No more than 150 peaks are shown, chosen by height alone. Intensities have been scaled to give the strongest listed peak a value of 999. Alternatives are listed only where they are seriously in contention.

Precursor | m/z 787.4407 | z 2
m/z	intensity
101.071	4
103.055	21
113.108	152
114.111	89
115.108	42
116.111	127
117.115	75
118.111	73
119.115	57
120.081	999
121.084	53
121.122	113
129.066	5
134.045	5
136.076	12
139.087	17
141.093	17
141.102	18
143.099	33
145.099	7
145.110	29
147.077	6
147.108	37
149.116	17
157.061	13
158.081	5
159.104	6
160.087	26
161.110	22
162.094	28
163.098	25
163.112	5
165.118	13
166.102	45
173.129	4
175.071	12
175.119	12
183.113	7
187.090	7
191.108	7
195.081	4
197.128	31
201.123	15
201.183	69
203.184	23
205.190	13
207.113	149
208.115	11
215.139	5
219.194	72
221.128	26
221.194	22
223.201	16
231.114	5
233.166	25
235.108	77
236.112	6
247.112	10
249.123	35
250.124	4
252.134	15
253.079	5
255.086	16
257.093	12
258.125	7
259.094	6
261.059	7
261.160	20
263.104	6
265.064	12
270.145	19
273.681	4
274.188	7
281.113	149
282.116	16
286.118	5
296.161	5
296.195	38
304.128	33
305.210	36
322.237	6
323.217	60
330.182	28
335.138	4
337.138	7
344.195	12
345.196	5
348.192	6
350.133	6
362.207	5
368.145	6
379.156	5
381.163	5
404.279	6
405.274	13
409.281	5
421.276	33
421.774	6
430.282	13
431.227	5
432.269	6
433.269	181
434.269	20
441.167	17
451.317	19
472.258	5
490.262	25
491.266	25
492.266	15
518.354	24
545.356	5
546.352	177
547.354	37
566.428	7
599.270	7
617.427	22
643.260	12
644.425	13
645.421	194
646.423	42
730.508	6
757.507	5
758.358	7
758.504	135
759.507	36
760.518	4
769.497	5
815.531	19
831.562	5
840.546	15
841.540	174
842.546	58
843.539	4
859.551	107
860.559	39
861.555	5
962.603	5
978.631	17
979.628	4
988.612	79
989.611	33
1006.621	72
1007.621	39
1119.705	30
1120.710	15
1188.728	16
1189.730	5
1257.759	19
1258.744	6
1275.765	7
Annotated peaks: y(1) = 134.05 | y(2) = 281.11 | y(3) = 368.15 | b(1) = 433.27 | b(2) = 546.35 | b(3) = 645.42 | b(4) = 758.50 | b(5) = 859.55 | b(6) = 1006.62 | b(7) = 1119.71 | y(2)-H2O = 263.10 | y(3)-H2O = 350.13 | b(5)-H2O = 841.54 | b(6)-H2O = 988.61 | b(8)-H2O = 1188.73 | b(9)-H2O = 1275.77 | a(1) = 405.27 | a(2) = 518.35 | a(3) = 617.43 | a(4) = 730.51 | a(5) = 831.56 | a(6) = 978.63 | internal SS-CO = 147.08 | internal SS-H2O = 157.06 | internal LS-CO = 173.13 | internal SS = 175.07 | internal LS-H2O = 183.11 | internal LT-H2O = 197.13 | internal LS = 201.12 | internal SF-CO = 207.11 | internal LT = 215.14 | internal TF-CO = 221.13 | internal TF-H2O = 231.11 | internal FL-CO = 233.17 | internal SF = 235.11 | internal TF = 249.12 | internal FL = 261.16 | internal FLS-H2O = 330.18 | internal LTF-H2O = 344.20 | internal FLS = 348.19 | internal LTF = 362.21 | imm. Q = 101.07 | whole tag = 305.21 | reporter = 113.11 | reporter = 114.11 | reporter = 115.11 | reporter = 116.11 | reporter = 117.12 | reporter = 118.11 | reporter = 119.12 | reporter = 121.12 | internal SF-CO isotope = 208.12 | internal SF isotope = 236.11 | internal TF isotope = 250.12 | y(2) isotope = 282.12 | internal LTF-H2O isotope = 345.20 | b(1) isotope = 434.27 | b(2) isotope = 547.35 | b(3) isotope = 646.42 | b(4) isotope = 759.51 | b(5)-H2O isotope = 842.55 | b(5) isotope = 860.56 | b(5) 2nd isotope = 861.56 | a(6) isotope = 979.63 | b(6)-H2O isotope = 989.61 | b(6) isotope = 1007.62 | b(7) isotope = 1120.71 | b(8)-H2O isotope = 1189.73
Best match: (itraq8)-QIVLTFLSSFD - 99%
Theoretical neutral mass: 1572.8706 Da | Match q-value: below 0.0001 | Protein match: ATP synthase subunit alpha (A0A3Q1G4F0) | Protein's organism: Acanthochromis polyacanthus | Observed mass: 1572.867 Da

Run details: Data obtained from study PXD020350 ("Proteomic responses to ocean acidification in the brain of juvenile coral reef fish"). This sample is of Acanthochromis polyacanthus origin. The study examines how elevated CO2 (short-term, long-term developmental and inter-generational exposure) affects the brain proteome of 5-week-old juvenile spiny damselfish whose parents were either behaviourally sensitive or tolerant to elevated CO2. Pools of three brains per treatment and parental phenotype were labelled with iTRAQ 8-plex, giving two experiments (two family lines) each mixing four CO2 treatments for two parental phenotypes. Conditions of this sample: material: whole brain; time: juvenile, 5 weeks old; extract: protein, tryptic peptides, SCX fractionated; mixed channels: control and elevated CO2 (short-term, long-term, inter-generational) for sensitive and tolerant parental phenotypes. The protein sample was treated with trypsin for digestion. Which instrument? Q Exactive HF.